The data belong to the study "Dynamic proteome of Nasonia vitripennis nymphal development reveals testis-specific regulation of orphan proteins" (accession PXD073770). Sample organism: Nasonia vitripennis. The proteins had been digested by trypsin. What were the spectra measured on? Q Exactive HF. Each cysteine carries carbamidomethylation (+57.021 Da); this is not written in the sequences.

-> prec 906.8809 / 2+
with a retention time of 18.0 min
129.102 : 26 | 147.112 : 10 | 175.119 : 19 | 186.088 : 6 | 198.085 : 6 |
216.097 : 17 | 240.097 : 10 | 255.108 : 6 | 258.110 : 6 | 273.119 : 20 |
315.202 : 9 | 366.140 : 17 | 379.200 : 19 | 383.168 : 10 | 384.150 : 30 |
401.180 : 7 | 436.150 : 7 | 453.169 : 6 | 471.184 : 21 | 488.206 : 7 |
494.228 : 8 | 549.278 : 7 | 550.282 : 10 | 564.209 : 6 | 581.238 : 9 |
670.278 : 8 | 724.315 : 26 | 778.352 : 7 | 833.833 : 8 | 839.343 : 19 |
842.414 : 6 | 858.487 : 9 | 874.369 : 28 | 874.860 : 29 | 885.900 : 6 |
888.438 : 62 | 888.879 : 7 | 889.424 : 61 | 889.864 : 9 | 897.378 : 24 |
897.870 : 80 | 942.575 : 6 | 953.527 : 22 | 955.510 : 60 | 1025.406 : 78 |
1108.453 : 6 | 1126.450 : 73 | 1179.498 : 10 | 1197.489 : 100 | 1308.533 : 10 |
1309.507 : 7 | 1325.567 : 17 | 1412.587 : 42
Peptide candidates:
  QGSQSQATGEDTEDTMK, 99%
PTMs: none
Elemental formula: C69H113N21O34S
Matched intensity: 59%
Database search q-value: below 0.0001
Source protein: ATP-grasp domain-containing protein (A0A7M7QMB8)
Taxon: Nasonia vitripennis
Order not shown by the fragments: Q1-G2, G9-E10, T12-E13, T15-M16
Annotation: 147.112 y1 | 379.200 y3 | 494.228 y4 | 724.315 y6 | 839.343 y7 | 1025.406 y9 | 1126.450 y10 | 1197.489 y11 | 1325.567 y12 | 1412.587 y13 | 186.088 b2 | 273.119 b3 | 401.180 b4 | 488.206 b5 | 129.102 y1-H2O | 1108.453 y10-H2O | 1308.533 y12-NH3 | 833.833 y16-H2O 2+ | 255.108 b3-H2O | 383.168 b4-H2O | 384.150 b4-NH3 | 471.184 b5-NH3 | 670.278 b7-NH3 | 897.870 p-H2O 2+ | 198.085 internal SQ-H2O | 216.097 internal SQ